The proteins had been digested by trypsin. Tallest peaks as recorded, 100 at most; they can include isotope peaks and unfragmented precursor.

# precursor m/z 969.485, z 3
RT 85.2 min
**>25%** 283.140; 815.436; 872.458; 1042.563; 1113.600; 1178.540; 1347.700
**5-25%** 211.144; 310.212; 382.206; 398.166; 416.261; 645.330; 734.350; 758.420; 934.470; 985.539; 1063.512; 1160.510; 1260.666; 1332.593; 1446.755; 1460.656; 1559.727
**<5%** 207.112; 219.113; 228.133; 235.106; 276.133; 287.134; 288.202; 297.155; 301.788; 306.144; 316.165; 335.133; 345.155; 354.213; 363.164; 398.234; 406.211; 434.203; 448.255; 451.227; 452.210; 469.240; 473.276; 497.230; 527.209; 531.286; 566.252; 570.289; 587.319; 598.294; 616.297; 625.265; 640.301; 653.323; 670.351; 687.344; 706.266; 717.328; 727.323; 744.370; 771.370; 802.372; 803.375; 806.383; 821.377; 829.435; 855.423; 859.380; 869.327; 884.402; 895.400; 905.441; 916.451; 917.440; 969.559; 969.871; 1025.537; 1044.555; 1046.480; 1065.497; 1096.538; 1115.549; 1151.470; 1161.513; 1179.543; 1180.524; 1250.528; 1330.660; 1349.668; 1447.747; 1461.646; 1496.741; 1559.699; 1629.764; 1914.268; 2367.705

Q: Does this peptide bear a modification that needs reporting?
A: Yes, it bears oxidation on M6.

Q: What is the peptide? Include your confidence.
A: {"PLVYNM[Oxidation]SLEDPGQVSFAGIGGLNDQIR": 0.99}

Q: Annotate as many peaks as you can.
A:
207.11  internal SF-CO
211.14  b2
219.11  internal FA
228.13  internal QV
235.11  internal SF
276.13  internal FAG
283.14  internal PGQ
288.20  y2
306.14  internal SFA
310.21  b3
363.16  internal SFAG
382.21  internal PGQV
398.17  internal DPGQ
416.26  y3
469.24  internal PGQVS
473.28  b4
531.29  y4
570.29  b5-NH3
587.32  b5
645.33  y5
670.35  b6-CH4SO
717.33  b6-NH3
734.35  b6
758.42  y6
815.44  y7
821.38  b7
855.42  y8-NH3
872.46  y8
916.45  b8-H2O
917.44  b8-NH3
934.47  b8
985.54  y9
1025.54  y10-NH3
1042.56  y10
1046.48  b9-NH3
1063.51  b9
1113.60  y11
1178.54  b10
1179.54  b10 isotope
1260.67  y12
1330.66  y13-NH3
1347.70  y13
1446.76  y14
1447.75  y14 isotope
1460.66  b13
1559.73  b14

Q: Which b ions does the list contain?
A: b2, b3, b4, b5, b6, b7, b8, b9, b10, b13 and b14.